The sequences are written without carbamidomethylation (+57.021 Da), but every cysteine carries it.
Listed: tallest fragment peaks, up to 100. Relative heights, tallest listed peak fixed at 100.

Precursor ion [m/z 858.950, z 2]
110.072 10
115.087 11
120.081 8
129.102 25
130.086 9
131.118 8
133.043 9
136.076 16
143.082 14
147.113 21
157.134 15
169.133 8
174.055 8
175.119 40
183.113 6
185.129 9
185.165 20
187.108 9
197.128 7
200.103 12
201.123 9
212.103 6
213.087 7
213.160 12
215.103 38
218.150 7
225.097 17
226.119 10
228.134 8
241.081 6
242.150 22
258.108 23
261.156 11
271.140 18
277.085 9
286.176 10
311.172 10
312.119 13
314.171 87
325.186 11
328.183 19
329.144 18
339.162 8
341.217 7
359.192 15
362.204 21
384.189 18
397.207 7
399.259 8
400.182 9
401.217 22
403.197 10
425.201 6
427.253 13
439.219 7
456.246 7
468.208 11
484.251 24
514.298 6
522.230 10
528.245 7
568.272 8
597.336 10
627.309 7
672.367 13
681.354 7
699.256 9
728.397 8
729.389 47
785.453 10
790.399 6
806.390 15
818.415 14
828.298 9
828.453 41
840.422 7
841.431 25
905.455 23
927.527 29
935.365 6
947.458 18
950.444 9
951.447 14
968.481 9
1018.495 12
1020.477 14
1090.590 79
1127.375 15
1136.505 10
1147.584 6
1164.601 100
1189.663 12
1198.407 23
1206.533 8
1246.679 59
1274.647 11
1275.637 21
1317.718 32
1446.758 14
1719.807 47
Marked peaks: y1 +R 175.119, y3 +PE 401.217, y4 +L 514.298, y6 +GT 672.367, y7 +G 729.389, y8 +V 828.453, y9 +V 927.527, y10 +Y 1090.590, y11 +V 1189.663, y12 +G 1246.679, y13 +A 1317.718, y14 +E 1446.758, b2 +AA 143.082, b3 +Q 271.140, b4 +E 400.182, b6 +AG 528.245, b7 +V 627.309, y3-NH3 384.189, y5-H2O 597.336, a2 115.087, int(AGV) 228.134, int(EAG) 258.108, int(AQE) 329.144, immonium Y 136.076
Peptide: AAQEAGVYVVGGTLPER
Confidence: firm
Mods: none
Molecular formula: C75H121N21O25
Theoretical neutral mass: 1715.8842 Da
Share of listed intensity explained: 33%
Protein's organism: Spodoptera frugiperda
Precursor neutral mass: 1715.885 Da
Residues the ladder does not order: G12-T13, P15-E16

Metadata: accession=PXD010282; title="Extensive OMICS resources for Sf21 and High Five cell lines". The study covers Spodoptera frugiperda and Trichoplusia ni. Conditions of this sample: strain: Sf21; material: cells; extract: tryptic peptides, high pH reversed-phase prefractionated; method: MaxQuant Andromeda peak list, HCD FTMS. The protein sample was treated with trypsin for digestion. Where isotope peaks gave a fragment's charge, it was converted to its singly charged m/z.